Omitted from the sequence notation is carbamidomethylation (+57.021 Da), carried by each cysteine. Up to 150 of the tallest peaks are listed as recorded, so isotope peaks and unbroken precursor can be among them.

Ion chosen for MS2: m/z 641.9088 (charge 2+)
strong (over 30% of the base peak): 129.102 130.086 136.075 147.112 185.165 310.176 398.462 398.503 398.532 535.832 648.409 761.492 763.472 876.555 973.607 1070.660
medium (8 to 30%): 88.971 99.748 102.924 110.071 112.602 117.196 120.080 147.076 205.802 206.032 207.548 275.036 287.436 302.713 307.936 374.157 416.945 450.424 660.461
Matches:
1. VLPPLLNILYK - 99%
PTMs: none; Formula: C64H107N13O14; Monoisotopic mass: 1281.8060 Da; Precursor error: -2.3 ppm; Explained intensity: 48%; Bond coverage: 6 of 10; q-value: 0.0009; Protein match: Dymeclin (A0A3Q0KI24); Protein positions: 445-455; Order taken from the database: V1-L2, L6-L9
Assigned peaks: 129.102 (y1-H2O), 130.086 (y1-NH3), 136.075 (Y immonium), 147.112 (y1), 185.165 (a2), 310.176 (y2), 535.832 (y9++), 648.409 (internal-PPLLNI), 763.472 (y6), 876.555 (y7), 973.607 (y8), 1070.660 (y9)

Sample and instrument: Taxonomy: Schistosoma mansoni. Conditions of this sample: material: esophageal fragment of adult worm; time: adult, 45 days after mouse infection. The sample was digested using trypsin. Analysis was carried out on Q Exactive HF.